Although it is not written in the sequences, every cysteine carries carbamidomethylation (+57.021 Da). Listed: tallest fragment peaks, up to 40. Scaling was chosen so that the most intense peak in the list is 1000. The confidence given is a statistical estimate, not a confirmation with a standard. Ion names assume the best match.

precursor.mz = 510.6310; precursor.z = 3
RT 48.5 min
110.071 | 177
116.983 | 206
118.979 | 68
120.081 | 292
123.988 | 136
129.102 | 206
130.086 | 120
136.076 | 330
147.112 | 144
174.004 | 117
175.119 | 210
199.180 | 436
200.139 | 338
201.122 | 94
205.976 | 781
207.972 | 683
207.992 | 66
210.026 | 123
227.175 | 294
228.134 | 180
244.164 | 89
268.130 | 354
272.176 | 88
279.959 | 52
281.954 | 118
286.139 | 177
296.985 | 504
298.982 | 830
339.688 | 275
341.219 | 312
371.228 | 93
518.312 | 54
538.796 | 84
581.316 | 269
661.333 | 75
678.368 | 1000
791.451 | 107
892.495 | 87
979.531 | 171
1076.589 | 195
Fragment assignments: 175.119 (y1), 581.316 (y5), 678.368 (y6), 339.688 (y6(2+)), 791.451 (y7), 892.495 (y8), 979.531 (y9), 1076.589 (y10), 538.796 (y10(2+)), 227.175 (b2), 341.219 (b3), 199.180 (a2), 268.130 (int. PST-H2O), 286.139 (int. PST), 110.071 (imm H)
Match: ILNLPSTLPPHTAR [secure, 99%]
Modified residues: none | Monoisotopic mass: 1528.8726 Da | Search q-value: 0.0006 | Source protein: Matrix metalloproteinase-19 (MMP19, Q99542) | Position in protein: 113-126 | Taxon: Homo sapiens | Order not fixed by the main ion series: P10-A13

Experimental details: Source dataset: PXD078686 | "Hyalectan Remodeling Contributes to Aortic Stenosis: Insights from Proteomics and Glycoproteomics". The analysed material came from Homo sapiens. Sample conditions: material: aortic valve leaflet; extract: 4 M guanidine hydrochloride extract (core matrisome), deglycosylated. Digestion enzyme: trypsin. MS2 spectra: HCD, acquired on Q Exactive HF.